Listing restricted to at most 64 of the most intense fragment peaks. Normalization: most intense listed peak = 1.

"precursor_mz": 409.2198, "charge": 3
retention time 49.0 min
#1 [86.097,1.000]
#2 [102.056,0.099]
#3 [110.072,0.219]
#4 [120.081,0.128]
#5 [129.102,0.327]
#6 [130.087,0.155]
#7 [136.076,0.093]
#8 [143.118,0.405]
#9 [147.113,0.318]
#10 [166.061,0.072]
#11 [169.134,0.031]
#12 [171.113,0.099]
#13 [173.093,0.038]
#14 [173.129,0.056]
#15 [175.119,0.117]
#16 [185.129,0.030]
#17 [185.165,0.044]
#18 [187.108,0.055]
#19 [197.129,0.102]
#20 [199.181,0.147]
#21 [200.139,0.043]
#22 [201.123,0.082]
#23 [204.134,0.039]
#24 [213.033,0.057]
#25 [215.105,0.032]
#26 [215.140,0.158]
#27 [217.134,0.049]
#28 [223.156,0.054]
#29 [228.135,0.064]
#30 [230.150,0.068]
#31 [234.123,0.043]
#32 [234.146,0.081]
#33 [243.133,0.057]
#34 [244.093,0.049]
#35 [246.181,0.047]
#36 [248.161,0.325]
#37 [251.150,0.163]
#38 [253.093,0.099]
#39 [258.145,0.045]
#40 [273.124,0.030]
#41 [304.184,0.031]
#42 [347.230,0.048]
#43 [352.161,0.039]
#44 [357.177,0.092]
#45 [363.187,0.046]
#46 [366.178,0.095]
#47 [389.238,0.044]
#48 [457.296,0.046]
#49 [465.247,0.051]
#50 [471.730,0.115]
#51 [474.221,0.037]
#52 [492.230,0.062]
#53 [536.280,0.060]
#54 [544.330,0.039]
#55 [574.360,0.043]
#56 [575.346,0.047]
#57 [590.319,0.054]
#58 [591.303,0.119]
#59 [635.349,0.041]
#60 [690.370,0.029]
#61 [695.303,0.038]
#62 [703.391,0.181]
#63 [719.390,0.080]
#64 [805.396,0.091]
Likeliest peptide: AVLHDVVEDTK [high, 99%]
Modifications: none | Calculated mass: 1224.6350 Da | Precursor error: +2.1 ppm | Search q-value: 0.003 | Source protein: Guanosine-3',5'-bis(diphosphate) 3'-pyrophosphohydrolase MESH1 (CELE_ZK909.3, O18307) | Organism: Caenorhabditis elegans | Precursor neutral mass: 1224.638 Da | Cleavage: one end was not made by the enzyme
Marked peaks: 86.097 immonium L/I | 102.056 immonium E | 110.072 immonium H | 129.102 y1-H2O | 130.087 y1-NH3 | 143.118 a2 | 147.113 y1 | 171.113 b2 | 173.093 y3-H2O++ | 187.108 int DV-CO | 215.105 int DV | 223.156 int LH-CO | 230.150 y2-H2O | 248.161 y2 | 251.150 int LH | 253.093 int HD | 352.161 int HDV | 363.187 y3 | 366.178 int LHD | 465.247 int VLHD | 471.730 y8++ | 474.221 y4-H2O | 492.230 y4 | 536.280 b5 | 591.303 y5 | 635.349 b6 | 690.370 y6 | 805.396 y7

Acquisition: The study covers Caenorhabditis elegans and Homo sapiens. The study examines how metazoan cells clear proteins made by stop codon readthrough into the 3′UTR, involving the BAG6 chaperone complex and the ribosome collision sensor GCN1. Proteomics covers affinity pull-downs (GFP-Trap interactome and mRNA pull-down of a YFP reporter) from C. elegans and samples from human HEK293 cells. The peptides result from digestion with trypsin. Fragmentation: HCD; instrument: Q Exactive HF.